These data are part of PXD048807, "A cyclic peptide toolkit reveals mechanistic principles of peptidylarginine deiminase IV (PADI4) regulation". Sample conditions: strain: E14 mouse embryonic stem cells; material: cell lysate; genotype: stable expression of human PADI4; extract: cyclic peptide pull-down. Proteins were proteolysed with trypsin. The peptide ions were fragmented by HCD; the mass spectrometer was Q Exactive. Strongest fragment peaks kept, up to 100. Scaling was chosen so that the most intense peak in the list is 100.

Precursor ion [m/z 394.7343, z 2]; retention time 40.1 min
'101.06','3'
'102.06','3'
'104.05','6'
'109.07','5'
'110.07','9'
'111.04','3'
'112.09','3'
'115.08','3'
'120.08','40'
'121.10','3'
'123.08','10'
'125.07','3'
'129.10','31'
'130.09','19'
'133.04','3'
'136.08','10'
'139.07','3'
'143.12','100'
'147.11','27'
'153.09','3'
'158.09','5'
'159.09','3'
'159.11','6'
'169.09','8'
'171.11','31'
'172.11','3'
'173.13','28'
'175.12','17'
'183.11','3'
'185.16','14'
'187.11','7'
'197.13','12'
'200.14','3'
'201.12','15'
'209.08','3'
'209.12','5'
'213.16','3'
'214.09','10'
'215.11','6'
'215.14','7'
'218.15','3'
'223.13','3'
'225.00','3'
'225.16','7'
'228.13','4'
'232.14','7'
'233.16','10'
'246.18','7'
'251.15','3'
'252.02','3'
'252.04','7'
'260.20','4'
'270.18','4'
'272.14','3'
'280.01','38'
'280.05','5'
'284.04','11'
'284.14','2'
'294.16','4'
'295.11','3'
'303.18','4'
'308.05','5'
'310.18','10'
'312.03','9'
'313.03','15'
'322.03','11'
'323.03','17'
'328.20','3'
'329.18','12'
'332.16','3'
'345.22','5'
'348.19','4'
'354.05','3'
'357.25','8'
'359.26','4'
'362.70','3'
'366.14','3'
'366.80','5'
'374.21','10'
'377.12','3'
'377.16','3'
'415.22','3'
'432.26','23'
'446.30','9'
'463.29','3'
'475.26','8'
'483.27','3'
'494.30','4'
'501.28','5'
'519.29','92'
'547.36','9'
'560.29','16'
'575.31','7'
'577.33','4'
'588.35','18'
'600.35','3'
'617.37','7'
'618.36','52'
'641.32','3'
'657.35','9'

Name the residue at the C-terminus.
R, arginine.

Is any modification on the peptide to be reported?
No.

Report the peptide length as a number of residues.
The peptide is 8 residues long.

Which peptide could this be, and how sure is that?
GLVSSLGR (high)

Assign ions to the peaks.
143.12: a2+
519.29: y5+
618.36: y6+
171.11: b2+
432.26: y4+
175.12: y1+
232.14: y2+
215.11: y2-NH3+
158.09: y1-NH3+
345.22: y3+
501.28: y5-H2O+
270.18: b3+
112.09: imm. R-NH3
600.35: y6-H2O+
328.20: y3-NH3+

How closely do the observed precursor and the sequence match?
The calculated value is m/z 394.7349, and the resulting error is -1.5 ppm.

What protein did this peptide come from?
Cullin-7 (Cul7, Q8VE73), residues 1596 to 1603.

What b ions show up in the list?
b2 and b3.